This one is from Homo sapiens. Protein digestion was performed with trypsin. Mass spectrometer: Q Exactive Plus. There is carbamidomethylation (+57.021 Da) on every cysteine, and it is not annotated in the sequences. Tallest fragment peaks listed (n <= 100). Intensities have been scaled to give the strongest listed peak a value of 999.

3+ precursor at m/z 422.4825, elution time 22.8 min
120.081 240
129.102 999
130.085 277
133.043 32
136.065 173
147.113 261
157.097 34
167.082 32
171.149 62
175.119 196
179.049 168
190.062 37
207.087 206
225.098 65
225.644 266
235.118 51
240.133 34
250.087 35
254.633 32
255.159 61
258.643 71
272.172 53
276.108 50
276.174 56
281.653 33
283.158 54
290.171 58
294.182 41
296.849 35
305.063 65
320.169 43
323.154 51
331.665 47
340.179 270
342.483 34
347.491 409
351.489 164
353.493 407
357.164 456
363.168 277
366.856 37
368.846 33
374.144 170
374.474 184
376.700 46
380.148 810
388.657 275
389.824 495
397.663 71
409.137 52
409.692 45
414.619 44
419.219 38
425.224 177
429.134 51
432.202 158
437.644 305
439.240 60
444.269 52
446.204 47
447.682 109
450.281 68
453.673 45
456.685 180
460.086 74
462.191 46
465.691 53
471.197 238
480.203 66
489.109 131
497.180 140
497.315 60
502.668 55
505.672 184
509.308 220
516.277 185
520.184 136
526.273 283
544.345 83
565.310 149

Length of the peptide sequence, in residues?
It contains 9 residues.

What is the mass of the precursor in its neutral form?
1264.426 Da, which is the difference m/z − 1.00728 multiplied by 3.

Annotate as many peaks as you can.
y1 +K 147.113
y2 +F 294.182
y3 +R 450.281
y3(2+) 225.644
y4 +D 565.310
y4(2+) 283.158
y5(2+) +N 340.179
b2 +S(ph)H 305.063
y1-18 129.102
y1-17 130.085
y5-17(2+) 331.665
y7-98(2+) 432.202
b2-98 207.087
b4-98 489.109
b7-98(2+) 437.644
parent-98(3+) 389.824
immonium F 120.081

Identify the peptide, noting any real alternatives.
#1 S(ph)HS(ph)DNDRFK | firm

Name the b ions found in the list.
b2.

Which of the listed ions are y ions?
y1, y2, y3, y4 and y5.

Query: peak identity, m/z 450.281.
m/z 450.281 represents y3, namely the last 3 residues (RFK), charge 1+.

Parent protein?
Serine/arginine-rich splicing factor 10 (SRSF10, O75494), residues 158 to 166.